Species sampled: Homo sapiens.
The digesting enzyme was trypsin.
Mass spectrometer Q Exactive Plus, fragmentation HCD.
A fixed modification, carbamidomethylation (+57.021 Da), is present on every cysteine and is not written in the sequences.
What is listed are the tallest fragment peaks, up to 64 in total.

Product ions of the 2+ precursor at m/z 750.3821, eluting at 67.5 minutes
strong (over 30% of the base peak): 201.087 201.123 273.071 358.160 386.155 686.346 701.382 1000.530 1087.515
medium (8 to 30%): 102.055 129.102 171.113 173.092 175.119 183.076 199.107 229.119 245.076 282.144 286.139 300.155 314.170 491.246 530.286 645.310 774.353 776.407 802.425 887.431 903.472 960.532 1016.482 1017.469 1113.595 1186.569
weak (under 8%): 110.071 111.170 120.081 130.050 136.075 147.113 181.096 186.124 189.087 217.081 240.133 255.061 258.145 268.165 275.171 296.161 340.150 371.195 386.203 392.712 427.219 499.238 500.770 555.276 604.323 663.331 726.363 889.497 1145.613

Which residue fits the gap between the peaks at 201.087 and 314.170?
It works out to 113.083, which fits leucine or isoleucine (L/I) (residue mass 113.084).

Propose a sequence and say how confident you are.
EAIVAEIEDFHAR - 99%

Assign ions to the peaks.
  175.12 y1+
  530.29 y4+
  645.31 y5+
  774.35 y6+
  887.43 y7+
  1016.48 y8+
  1087.52 y9+
  201.09 b2+
  314.17 b3+
  663.33 b12++
  183.08 b2-H2O+
  296.16 b3-H2O+
  102.06 a1+
  173.09 a2+
  282.14 int(VAE-H2O)
  300.16 int(VAE)
  340.15 int(IED-H2O)
  358.16 int(IED)
  110.07 imm(H)
  120.08 imm(F)

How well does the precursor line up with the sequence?
The theoretical m/z is 750.3781, which gives an error of +5.4 ppm.